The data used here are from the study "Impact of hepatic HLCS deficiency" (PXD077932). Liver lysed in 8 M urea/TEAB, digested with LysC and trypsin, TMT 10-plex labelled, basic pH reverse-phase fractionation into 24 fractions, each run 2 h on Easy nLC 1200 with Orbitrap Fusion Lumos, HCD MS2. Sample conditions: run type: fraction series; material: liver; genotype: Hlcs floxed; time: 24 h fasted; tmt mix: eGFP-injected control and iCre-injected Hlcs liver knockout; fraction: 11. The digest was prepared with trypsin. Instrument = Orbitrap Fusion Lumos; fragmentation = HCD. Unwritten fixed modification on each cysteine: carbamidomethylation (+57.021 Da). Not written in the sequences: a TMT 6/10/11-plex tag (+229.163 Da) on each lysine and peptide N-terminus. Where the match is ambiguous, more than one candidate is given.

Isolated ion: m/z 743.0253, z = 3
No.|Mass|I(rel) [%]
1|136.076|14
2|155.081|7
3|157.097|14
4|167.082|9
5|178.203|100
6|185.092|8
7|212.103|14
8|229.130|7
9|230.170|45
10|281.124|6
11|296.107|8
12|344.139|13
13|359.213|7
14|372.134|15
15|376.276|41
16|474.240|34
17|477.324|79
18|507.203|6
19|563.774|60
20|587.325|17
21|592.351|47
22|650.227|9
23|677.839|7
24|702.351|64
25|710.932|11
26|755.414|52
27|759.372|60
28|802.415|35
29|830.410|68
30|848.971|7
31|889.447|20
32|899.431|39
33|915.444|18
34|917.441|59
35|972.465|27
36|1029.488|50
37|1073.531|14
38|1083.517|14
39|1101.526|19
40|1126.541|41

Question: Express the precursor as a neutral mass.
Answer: Subtract 1.00728 from the m/z and multiply the result by 3: 2226.054 Da.

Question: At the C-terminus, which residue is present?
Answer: Residue: lysine (K).

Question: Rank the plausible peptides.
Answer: EDLN[Deamidated]GASPSPGGCYDTK
Reliability: secure

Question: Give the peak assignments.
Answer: y1 = 376.276, y2 = 477.324, y3 = 592.351, y4 = 755.414, y5 = 915.444, y6 = 972.465, y7 = 1029.488, y8 = 1126.541, y8++ = 563.774, b1 = 359.213, b2 = 474.240, b3 = 587.325, b4 = 702.351, b5 = 759.372, b6 = 830.410, b7 = 917.441, b9 = 1101.526, b7-H2O = 899.431, b9-H2O = 1083.517, a6 = 802.415, a7 = 889.447, a9 = 1073.531, PG internal = 155.081, SP-CO internal = 157.097, SP-H2O internal = 167.082, SP internal = 185.092, PGG internal = 212.103, PGGC internal = 372.134, PGGCYD internal = 650.227, imm. Y = 136.076, cleaved tag = 230.170

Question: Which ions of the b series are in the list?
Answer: b1, b2, b3, b4, b5, b6, b7 and b9.

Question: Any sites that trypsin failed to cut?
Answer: Missed cleavages: none.